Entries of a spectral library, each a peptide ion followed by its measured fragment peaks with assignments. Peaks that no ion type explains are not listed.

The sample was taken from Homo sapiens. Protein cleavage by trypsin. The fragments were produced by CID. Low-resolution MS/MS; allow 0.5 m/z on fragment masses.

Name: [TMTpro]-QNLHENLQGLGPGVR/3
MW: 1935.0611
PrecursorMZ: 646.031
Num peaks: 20
399.45 54 b4 2+
428.37 19 y4
464.05 67 b5 2+ or y13 3+
485.32 37 y5
521.07 100 b6 2+
547.47 57 b2
548.44 17 b2 isotope
570.42 17 y11 2+
577.34 76 b7 2+
638.98 33 y12 2+
640.43 41 p-H2O 3+
655.48 52 y7
656.48 15 y7 isotope
660.52 64 b3
661.48 23 b3 isotope
726.45 16 b10 2+
755.23 29 b11 2+
783.59 39 y8
784.51 22 y8 isotope
797.67 17 b4
ID confidence: confident, 99%

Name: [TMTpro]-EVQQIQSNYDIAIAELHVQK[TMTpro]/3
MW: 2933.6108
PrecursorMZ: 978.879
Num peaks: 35
408.36 19 y4 2+
434.45 14 b1
451.51 54 y1
533.47 24 b2
562.50 32 y2-NH3
579.52 79 y2
661.53 26 b3
678.61 73 y3
698.11 52 b9 2+
713.70 33 y10 2+
755.61 17 b10 2+
789.66 48 b4
812.15 20 b11 2+
815.70 99 y4
816.68 16 y4 isotope
847.58 40 b12 2+
902.77 87 b5
903.97 26 b5 isotope
928.74 31 y5
1017.27 16 y15 2+
1030.83 73 b6
1031.84 15 b6 isotope
1057.87 33 y6
1073.90 22 y16 2+
1117.84 16 b7
1178.80 100 b18 2+
1202.11 18 y18 2+
1231.90 18 b8
1242.06 31 y8
1243.07 74 b19 2+
1251.56 31 y19 2+
1313.10 27 y9
1394.93 20 b9
1694.20 16 b12
1807.27 15 b13
ID confidence: confident, 99%

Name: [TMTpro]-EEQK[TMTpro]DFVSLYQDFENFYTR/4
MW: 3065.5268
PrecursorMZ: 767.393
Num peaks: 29
276.22 9 y2
439.30 17 y3
562.53 19 b4 2+
586.38 10 y4
610.58 11 y9 2+
619.94 31 b5 2+
692.04 15 y10 2+
693.30 18 b6 2+
700.44 20 y5
701.37 8 y5 isotope
743.15 100 b7 2+
777.73 45 b8-H2O 2+
786.68 28 b8 2+
791.96 6 y12 2+
829.47 21 y6
830.45 9 y6 isotope
834.26 26 b9-H2O 2+
843.18 81 b9 2+
924.82 50 b10 2+
976.50 13 y7
977.54 8 y7 isotope
988.77 20 b11 2+
1046.33 22 b12 2+
1091.56 22 y8
1092.58 14 y8 isotope
1184.50 5 b14 2+
1219.64 14 y9
1382.73 6 y10
1383.72 5 y10 isotope
ID confidence: confident, 99%

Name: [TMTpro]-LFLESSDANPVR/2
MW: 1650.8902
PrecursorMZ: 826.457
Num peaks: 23
354.25 9 y3-NH3
390.32 11 a1
418.34 26 b1
538.40 7 y5-H2O
556.38 100 y5
557.36 6 y5 isotope
565.41 17 b2
678.49 18 b3
807.57 23 b4
808.53 6 b4 isotope
817.68 15 p-H2O 2+
845.54 27 y8
846.60 5 y8 isotope
894.53 8 b5
956.53 5 y9-H2O
974.57 20 y9
1087.69 17 y10
1096.73 71 b7
1097.77 7 b7 isotope
1167.79 9 b8
1234.75 44 y11
1235.71 12 y11 isotope
1477.97 7 b11
ID confidence: confident, 99%